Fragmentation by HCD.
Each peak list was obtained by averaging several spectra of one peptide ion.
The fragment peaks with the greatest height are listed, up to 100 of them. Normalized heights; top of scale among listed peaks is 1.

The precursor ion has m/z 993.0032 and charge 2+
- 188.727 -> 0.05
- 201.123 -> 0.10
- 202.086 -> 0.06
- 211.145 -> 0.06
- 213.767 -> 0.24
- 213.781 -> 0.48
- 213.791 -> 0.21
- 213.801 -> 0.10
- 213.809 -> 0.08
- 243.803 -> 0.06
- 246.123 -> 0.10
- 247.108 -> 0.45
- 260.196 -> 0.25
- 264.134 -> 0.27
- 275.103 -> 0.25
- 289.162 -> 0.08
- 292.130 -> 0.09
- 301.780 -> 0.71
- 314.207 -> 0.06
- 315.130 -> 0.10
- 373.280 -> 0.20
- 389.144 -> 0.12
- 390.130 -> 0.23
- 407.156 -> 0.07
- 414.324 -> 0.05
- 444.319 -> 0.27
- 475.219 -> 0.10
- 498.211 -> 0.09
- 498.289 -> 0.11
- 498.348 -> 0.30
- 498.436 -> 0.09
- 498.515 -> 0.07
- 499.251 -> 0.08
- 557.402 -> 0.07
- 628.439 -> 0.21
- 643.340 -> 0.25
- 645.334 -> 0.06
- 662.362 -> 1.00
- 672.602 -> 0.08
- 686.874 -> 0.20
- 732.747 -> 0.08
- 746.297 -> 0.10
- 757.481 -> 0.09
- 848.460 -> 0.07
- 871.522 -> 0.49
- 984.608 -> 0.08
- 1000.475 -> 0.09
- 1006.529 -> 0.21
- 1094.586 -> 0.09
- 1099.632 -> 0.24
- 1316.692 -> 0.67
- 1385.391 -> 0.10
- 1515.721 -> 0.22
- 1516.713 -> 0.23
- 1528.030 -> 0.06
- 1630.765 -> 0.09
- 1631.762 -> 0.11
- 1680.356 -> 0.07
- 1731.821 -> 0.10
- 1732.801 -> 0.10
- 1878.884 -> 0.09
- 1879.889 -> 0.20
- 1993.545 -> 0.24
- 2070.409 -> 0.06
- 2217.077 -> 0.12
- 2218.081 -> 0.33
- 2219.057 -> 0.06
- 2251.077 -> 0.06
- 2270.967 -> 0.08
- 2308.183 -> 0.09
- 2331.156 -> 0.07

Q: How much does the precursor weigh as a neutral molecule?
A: A neutral mass of 1983.992 Da follows from (m/z − 1.00728) × 2.

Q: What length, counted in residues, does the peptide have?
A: It has 17 residues.

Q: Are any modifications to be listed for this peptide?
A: Modified: yes (phosphorylation on Y7).

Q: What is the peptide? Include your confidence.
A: VDATKQY[Phospho]DINEAIALLK
Chance of being right: 0.85
Competing matches: VDAT[Phospho]KQYDINEAIALLK (confidence 0.10)

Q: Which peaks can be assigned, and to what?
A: 871.522 y8; 444.319 y4; 260.196 y2; 643.340 b6; 1099.632 y10; 628.439 y6; 373.280 y3; 757.481 y7; 984.608 y9; 557.402 y5

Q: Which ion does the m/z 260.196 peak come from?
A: Identity of m/z 260.196: y2 - the last 2 residues (LK), charge 1+.

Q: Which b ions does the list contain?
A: b6.

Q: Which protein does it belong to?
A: Large ribosomal subunit protein uL1 (rplA, P0A7L0), residues 15 to 31.

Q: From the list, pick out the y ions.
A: y2, y3, y4, y5, y6, y7, y8, y9 and y10.